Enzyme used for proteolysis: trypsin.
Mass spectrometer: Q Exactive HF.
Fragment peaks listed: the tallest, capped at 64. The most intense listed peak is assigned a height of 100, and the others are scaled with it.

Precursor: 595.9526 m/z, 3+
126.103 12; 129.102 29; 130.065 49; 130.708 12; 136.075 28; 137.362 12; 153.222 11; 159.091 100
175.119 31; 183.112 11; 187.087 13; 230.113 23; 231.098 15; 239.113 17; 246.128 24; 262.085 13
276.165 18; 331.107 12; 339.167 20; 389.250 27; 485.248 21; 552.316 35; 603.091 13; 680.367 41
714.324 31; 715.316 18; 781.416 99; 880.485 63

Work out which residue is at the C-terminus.
R, that is, arginine.

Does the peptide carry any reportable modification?
Yes. Present: carbamidomethylation on C5.

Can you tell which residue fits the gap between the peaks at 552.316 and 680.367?
Between the peaks lies a gap of 128.051, matching glutamine (Q), for which the residue mass is 128.059.

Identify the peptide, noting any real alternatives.
1. EESTC[+57.0215]LWVTQYLTR: 0.99

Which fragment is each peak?
175.119 -> y1 | 276.165 -> y2 | 389.250 -> y3 | 552.316 -> y4 | 680.367 -> y5 | 781.416 -> y6 | 880.485 -> y7 | 231.098 -> a2 | 230.113 -> internal TQ | 262.085 -> internal TC[+57.0215] | 136.075 -> immonium Y | 159.091 -> immonium W

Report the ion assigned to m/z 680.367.
m/z 680.367: y5, the last 5 residues (QYLTR), charge 1+.

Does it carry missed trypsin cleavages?
No missed cleavages.

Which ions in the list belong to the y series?
y1, y2, y3, y4, y5, y6 and y7.

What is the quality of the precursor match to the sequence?
Calculated m/z: 595.9541; error: -2.4 ppm.